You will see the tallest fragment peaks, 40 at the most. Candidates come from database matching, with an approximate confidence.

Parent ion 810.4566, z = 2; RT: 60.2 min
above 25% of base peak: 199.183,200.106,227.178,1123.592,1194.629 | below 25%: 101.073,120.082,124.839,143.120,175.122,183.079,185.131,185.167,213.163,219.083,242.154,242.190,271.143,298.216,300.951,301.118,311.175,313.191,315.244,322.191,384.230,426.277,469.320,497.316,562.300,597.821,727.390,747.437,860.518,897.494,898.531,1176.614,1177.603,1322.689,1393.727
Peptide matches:
#1 IIAQAPEGLYEIFR (confidence 99%)
Modified residues: none | Precursor mass error: +16.5 ppm | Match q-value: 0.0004 | Specificity: one end was not made by the enzyme | Order taken from the database: P6-E7, G8-L9, Y10-I12
Fragment matches: 101.073 [Q immonium], 120.082 [F immonium], 175.122 [y1], 185.131 [IA internal], 199.183 [a2], 200.106 [AQ internal], 227.178 [b2], 271.143 [AQA internal], 298.216 [b3], 313.191 [IAQ internal], 322.191 [y2], 384.230 [IAQA internal], 426.277 [b4], 469.320 [a5], 497.316 [b5], 562.300 [y9++], 597.821 [y10++], 727.390 [y5], 897.494 [y7], 1123.592 [y9], 1176.614 [y10-H2O], 1177.603 [y10-NH3], 1194.629 [y10], 1322.689 [y11], 1393.727 [y12]

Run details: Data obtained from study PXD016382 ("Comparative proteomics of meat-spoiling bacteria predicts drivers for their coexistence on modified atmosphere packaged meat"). The sample: material: bacterial cells; medium: meat simulation medium; time: exponential growth phase. For digestion, trypsin was used. Which instrument and fragmentation? Q Exactive HF-X and HCD.